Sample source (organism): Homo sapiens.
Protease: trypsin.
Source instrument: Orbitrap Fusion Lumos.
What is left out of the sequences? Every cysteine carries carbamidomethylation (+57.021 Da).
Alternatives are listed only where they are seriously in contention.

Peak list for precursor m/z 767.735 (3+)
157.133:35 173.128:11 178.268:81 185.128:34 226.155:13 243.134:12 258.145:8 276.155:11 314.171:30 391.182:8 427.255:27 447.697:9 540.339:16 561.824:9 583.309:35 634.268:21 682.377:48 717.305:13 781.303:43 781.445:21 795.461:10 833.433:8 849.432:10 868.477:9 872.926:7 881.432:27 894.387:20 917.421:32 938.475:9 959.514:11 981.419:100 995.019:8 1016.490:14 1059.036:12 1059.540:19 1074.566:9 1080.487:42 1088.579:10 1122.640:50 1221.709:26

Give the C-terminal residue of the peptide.
Lysine, i.e. K.

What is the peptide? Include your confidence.
ALELLPKVEEVVSLM(ox)NEDEK [0.99]

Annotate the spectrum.
a_2: 157.133
b_2: 185.128
internal PK: 226.155
internal LE: 243.134
y_2-H2O: 258.145
y_2: 276.155
b_3: 314.171
y_3: 391.182
b_4: 427.255
y_7^2: 447.697
b_5: 540.339
b_10^2: 561.824
internal PKVEE: 583.309
y_5: 634.268
internal PKVEEV: 682.377
y_6-CH4SO: 717.305
y_6: 781.303
y_15-CH4SO^2: 849.432
y_15-NH3^2: 872.926
y_15^2: 881.432
y_7: 894.387
y_8-CH4SO: 917.421
y_8: 981.419
y_9-CH4SO: 1016.490
y_18^2: 1059.036
y_18^2+i: 1059.540
y_9: 1080.487
b_10: 1122.640
b_11: 1221.709

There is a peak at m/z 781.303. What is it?
Ion: y_6. m/z: 781.303. Corresponds to the last 6 residues (MNEDEK), charge 1+.